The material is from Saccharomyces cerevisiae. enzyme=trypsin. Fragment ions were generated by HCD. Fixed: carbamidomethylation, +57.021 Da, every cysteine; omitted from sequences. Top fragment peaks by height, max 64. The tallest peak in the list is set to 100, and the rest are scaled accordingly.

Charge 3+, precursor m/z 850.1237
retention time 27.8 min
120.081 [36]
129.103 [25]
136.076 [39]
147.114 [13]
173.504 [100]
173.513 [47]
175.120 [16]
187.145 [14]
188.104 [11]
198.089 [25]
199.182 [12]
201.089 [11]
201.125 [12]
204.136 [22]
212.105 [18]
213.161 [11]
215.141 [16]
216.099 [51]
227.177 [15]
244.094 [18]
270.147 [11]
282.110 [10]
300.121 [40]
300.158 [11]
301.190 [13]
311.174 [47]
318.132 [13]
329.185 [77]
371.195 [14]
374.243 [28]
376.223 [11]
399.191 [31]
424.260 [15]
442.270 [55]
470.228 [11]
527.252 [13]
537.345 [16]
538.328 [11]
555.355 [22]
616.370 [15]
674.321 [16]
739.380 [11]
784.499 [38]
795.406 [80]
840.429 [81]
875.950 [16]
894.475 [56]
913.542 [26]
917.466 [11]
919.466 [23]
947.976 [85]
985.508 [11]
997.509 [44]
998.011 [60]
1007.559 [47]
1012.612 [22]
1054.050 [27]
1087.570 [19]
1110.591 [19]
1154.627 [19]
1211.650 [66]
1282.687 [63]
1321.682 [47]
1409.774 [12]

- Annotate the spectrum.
  120.08	imm. F
129.10	y1-H2O
147.11	y1
187.15	int(TI-CO)
188.10	a2
198.09	b2-H2O
199.18	int(IL-CO)
204.14	y2
212.11	int(PN)
213.16	int(LV)
215.14	int(TI)
216.10	b2
227.18	int(IL)
300.16	int(IAD)
301.19	a3
311.17	b3-H2O
329.19	b3
374.24	y4
424.26	b4-H2O
442.27	b4
537.35	b5-H2O
538.33	b5-NH3
555.36	b5
616.37	y6
840.43	y16++
875.95	y17++
917.47	y9
919.47	y18++
947.98	y19++
997.51	y20++
998.01	y20++ isotope
1054.05	y21++
1087.57	y11
1110.59	y22++
1321.68	y13

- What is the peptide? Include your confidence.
    NTILLVGSAPNFPHGIADDIEGLGK, 99%